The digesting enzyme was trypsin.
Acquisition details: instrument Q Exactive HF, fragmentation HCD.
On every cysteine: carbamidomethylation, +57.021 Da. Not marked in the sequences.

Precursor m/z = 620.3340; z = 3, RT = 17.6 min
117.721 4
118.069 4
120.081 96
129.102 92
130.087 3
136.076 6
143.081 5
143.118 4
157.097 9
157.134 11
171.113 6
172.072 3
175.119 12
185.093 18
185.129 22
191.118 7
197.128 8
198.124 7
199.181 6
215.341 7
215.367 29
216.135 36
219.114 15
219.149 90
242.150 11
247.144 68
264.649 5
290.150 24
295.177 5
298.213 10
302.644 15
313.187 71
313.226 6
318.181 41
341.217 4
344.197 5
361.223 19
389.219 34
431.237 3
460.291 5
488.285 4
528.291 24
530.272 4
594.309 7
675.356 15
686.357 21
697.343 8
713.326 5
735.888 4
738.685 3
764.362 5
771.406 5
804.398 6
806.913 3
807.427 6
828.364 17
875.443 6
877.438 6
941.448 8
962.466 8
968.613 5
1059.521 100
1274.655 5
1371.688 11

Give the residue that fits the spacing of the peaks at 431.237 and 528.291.
Gap of 97.054 observed, consistent with residue mass 97.053 for proline (P).

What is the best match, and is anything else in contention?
{"VFAAVPSKPSAEFPNAAR": "99%"}

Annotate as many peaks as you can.
* 120.081 = imm(F)
* 143.081 = int(AA)
* 143.118 = int(AV-CO)
* 157.097 = int(PS-CO)
* 171.113 = int(AV)
* 175.119 = y1
* 185.093 = int(PS)
* 191.118 = int(FA-CO)
* 197.128 = int(VP)
* 198.124 = int(SK-H2O)
* 216.135 = int(SK)
* 219.114 = int(FA)
* 219.149 = a2
* 242.150 = int(AAV)
* 247.144 = b2
* 264.649 = y5++
* 290.150 = int(FAA)
* 295.177 = int(PSK-H2O)
* 313.187 = int(PSK)
* 318.181 = b3
* 361.223 = a4
* 389.219 = b4
* 431.237 = y4
* 460.291 = a5
* 488.285 = b5
* 528.291 = y5
* 530.272 = y10++
* 594.309 = y11++
* 675.356 = y6
* 686.357 = y13++
* 735.888 = y14++
* 771.406 = y15++
* 804.398 = y7
* 806.913 = y16++
* 807.427 = b16++
* 875.443 = y8
* 962.466 = y9
* 1059.521 = y10
* 1274.655 = y12
* 1371.688 = y13